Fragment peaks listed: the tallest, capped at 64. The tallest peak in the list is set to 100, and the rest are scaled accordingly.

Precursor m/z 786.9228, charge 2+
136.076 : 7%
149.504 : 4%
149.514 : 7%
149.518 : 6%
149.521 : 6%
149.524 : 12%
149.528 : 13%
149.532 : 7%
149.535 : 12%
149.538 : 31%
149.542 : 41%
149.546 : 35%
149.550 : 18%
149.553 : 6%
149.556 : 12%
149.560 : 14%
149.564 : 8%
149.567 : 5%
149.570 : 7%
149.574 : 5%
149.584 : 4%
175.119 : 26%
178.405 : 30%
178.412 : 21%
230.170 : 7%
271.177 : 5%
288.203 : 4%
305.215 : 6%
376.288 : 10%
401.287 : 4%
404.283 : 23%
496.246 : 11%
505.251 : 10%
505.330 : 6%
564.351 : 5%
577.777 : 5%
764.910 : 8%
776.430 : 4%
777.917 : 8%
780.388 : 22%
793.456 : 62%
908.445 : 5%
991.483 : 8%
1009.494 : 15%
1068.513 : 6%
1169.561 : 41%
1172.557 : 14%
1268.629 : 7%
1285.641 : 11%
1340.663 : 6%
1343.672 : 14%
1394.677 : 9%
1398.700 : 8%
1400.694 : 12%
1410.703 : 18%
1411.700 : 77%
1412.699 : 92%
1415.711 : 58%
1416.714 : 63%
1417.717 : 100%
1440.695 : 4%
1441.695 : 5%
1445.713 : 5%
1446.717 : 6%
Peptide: (+304.21)-VTC(+57.02)DQTYLLR [firm]
Mods: a TMTpro tag on the N-terminus and carbamidomethylation on C3 | Elemental formula: C62[13C]7H114N16[15N]2O21S | Mass error: +0.5 ppm | Bonds covered: 8 of 9 | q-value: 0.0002 | Protein: LanC-like protein 2 (LANCL2, Q9NS86) | Location: 119-128 | Taxon: Homo sapiens | Stretches of unproven order: C3-D4
Assignments: 136.076 Imm-Y, 175.119 y1, 271.177 y2-NH3, 288.203 y2, 305.215 cleaved tag, 376.288 a1, 401.287 y3, 404.283 b1, 505.330 b2, 564.351 y4, 776.430 y6-NH3, 777.917 parent-H2O 2+, 780.388 b4, 793.456 y6, 908.445 b5, 991.483 b6-H2O, 1009.494 b6, 1068.513 y8, 1169.561 y9, 1172.557 b7, 1285.641 b8

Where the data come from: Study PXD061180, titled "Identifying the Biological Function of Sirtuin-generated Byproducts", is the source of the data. Species sampled: Homo sapiens. The sample: strain: HCT116; material: cell lysate; extract: soluble fraction after 48-58 °C heat gradient; multiplexed treatments: water control, O-acetyl-ADP-ribose, ADP-ribose, nicotinamide, NAD, AMP (1 mM each). For digestion, trypsin was used. Precursors were fragmented using HCD; instrument: Orbitrap Fusion Lumos.